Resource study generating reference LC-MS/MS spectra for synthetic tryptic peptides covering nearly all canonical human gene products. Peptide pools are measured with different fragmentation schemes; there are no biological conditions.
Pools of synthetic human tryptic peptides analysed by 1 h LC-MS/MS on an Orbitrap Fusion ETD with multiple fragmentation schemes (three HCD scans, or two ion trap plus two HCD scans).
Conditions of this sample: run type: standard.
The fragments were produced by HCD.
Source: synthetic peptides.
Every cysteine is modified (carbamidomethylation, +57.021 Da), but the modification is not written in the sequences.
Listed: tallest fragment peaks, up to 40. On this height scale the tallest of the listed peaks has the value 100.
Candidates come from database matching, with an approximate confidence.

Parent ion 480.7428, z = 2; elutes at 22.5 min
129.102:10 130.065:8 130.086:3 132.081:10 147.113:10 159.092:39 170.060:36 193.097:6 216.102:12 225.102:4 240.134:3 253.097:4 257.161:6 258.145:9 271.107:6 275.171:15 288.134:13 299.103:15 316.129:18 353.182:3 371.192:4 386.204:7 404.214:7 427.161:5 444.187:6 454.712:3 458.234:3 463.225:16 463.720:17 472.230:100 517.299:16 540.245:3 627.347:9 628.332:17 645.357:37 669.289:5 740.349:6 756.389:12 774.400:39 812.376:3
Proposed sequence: WEQLEQK - 0.99
Mods: none | Molecular formula: C43H65N11O14 | Mass error: -0.2 ppm | Observed mass: 959.471 Da | Residues whose order the peaks leave open: none
Marked peaks:
129.102 10 y1-H2O
130.065 8 ?
130.086 3 y1-NH3
132.081 10 ?
147.113 10 y1
159.092 39 immonium W
170.060 36 ?
193.097 6 ?
216.102 12 ?
225.102 4 ?
240.134 3 ?
253.097 4 ?
257.161 6 y2-H2O
258.145 9 y2-NH3
271.107 6 ?
275.171 15 y2
288.134 13 a2
299.103 15 ?
316.129 18 b2
353.182 3 int EQL-H2O
371.192 4 int EQL
386.204 7 y3-H2O
404.214 7 y3
427.161 5 b3-NH3
444.187 6 b3
454.712 3 ?
458.234 3 ?
463.225 16 ?
463.720 17 ?
472.230 100 prec-NH3²⁺
517.299 16 y4
540.245 3 b4-NH3
627.347 9 y5-H2O
628.332 17 y5-NH3
645.357 37 y5
669.289 5 b5-NH3
740.349 6 ?
756.389 12 y6-H2O
774.400 39 y6
812.376 3 ?